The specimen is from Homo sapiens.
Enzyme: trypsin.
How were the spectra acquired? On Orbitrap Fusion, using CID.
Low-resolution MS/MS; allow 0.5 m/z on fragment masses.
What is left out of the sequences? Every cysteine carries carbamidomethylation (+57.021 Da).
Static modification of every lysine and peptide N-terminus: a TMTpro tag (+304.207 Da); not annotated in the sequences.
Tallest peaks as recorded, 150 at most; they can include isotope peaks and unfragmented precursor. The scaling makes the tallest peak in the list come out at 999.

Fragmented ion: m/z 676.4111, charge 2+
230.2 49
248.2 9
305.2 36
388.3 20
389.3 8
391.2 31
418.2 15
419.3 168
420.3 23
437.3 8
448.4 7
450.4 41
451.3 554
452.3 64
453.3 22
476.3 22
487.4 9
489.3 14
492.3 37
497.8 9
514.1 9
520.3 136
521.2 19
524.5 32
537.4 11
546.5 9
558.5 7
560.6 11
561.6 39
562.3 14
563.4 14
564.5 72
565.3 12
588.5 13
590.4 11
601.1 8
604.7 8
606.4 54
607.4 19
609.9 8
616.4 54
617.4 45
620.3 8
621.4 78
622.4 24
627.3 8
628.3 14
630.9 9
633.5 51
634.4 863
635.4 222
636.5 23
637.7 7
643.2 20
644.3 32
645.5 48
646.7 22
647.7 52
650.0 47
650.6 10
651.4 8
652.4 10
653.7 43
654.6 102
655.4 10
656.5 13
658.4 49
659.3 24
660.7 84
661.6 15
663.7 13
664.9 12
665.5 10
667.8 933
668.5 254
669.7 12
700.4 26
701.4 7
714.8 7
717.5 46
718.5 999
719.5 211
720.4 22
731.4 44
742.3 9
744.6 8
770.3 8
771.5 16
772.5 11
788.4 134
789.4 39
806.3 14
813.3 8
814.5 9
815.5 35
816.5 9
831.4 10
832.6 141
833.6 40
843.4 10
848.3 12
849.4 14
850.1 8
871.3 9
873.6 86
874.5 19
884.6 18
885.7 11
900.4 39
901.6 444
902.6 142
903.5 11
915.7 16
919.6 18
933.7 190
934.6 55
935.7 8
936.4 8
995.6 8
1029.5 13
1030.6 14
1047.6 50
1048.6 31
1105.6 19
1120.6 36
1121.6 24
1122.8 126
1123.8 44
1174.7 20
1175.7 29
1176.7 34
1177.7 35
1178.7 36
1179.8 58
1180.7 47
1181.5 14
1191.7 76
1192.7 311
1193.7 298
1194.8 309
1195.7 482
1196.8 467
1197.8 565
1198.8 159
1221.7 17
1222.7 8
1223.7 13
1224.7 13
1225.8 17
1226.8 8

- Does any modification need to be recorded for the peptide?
  Modifications to report: none.

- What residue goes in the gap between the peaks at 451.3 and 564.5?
  The observed gap, 113.2, agrees with the residue mass of leucine or isoleucine (L/I), 113.1.

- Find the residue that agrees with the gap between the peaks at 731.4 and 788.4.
  The two peaks differ by 57.0; this matches glycine (G), residue mass 57.0.

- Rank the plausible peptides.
  NTNPGIK - 99%

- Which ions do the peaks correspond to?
  y1	451.3
y2	564.5
y3	621.4
y4	718.5
y5	832.6
y6	933.7
b1	419.3
b2	520.3
b3	634.4
b4	731.4
b5	788.4
b6	901.6
y4-H2O	700.4
y5-NH3	815.5
b3-H2O	616.4
a1	391.2
a2	492.3
a3	606.4
a6	873.6
p-H2O++	667.8
b1 isotope	420.3
y1 isotope	452.3
b2 isotope	521.2
y2 isotope	565.3
y3 isotope	622.4
b3 isotope	635.4
y4-H2O isotope	701.4
y4 isotope	719.5
b5 isotope	789.4
y5-NH3 isotope	816.5
y5 isotope	833.6
b6 isotope	902.6
y6 isotope	934.6

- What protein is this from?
  Amyloid beta precursor protein binding family B member 1 (APBB1, O00213), residues 362 to 368.

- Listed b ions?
  b1, b2, b3, b4, b5 and b6.